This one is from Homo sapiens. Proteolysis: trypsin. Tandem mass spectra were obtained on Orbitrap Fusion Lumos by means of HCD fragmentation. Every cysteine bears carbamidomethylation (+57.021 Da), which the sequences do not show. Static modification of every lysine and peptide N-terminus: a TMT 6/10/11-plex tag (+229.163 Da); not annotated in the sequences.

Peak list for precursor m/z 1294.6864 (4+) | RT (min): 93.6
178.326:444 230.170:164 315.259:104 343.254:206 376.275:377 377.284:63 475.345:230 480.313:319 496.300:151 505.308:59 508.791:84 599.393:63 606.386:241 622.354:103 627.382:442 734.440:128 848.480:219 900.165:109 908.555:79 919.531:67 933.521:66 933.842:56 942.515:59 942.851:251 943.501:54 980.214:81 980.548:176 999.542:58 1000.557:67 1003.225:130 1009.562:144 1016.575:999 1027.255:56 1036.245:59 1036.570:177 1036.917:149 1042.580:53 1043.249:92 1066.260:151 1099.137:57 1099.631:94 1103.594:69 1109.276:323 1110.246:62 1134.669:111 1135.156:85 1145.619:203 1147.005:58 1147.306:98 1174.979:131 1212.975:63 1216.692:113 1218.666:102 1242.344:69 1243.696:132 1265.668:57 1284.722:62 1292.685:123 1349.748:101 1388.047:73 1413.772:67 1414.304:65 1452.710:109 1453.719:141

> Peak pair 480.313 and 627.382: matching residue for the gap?
Gap of 147.069 observed, consistent with residue mass 147.068 for phenylalanine (F).

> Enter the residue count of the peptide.
40 residues long.

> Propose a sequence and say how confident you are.
IHFPLATYAPVISAEKAYHEQLSVAEITNACFEPANQMVK (99%)

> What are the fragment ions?
230.170 is whole tag, 315.259 is a_1, 343.254 is b_1, 376.275 is y_1, 475.345 is y_2, 480.313 is b_2, 496.300 is b_7-18^2+, 505.308 is b_7^2+, 508.791 is y_7^2+, 599.393 is a_3, 606.386 is y_3, 622.354 is b_9^2+, 627.382 is b_3, 734.440 is y_4, 848.480 is y_5, 908.555 is b_6, 919.531 is y_6, 942.515 is b_21^3+, 980.214 is b_22^3+, 980.548 is b_22^3+ isotope, 999.542 is y_7-17, 1016.575 is y_7, 1099.137 is b_16^2+, 1099.631 is b_16^2+ isotope, 1134.669 is b_17^2+, 1145.619 is y_8, 1243.696 is b_9, 1284.722 is b_19^2+, 1292.685 is y_9, 1452.710 is y_10, 1453.719 is y_10 isotope